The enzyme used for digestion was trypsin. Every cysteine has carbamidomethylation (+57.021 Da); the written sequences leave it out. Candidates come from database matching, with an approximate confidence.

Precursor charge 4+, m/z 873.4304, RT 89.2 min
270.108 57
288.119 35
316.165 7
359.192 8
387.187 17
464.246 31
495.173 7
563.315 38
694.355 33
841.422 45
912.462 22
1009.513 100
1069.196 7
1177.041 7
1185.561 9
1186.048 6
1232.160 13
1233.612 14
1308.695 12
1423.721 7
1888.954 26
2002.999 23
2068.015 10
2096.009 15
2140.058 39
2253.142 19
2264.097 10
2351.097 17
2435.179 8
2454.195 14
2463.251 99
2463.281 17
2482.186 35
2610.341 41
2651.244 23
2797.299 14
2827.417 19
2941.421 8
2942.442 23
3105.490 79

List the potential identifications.
DTAVYDTDFPILHNPRPDDVSLPAFMVSTTR
ID confidence: near certain

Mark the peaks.
270.108 = b3-18; 288.119 = b3; 316.165 = internal PAF; 359.192 = a4; 387.187 = b4; 464.246 = y4; 495.173 = internal YDTD; 563.315 = y5; 694.355 = y6; 841.422 = y7; 912.462 = y8; 1009.513 = y9; 1308.695 = y12; 1423.721 = y13; 1888.954 = y17; 2002.999 = y18; 2140.058 = y19; 2253.142 = y20; 2351.097 = b21-18; 2454.195 = a22; 2463.281 = y22; 2482.186 = b22; 2610.341 = y23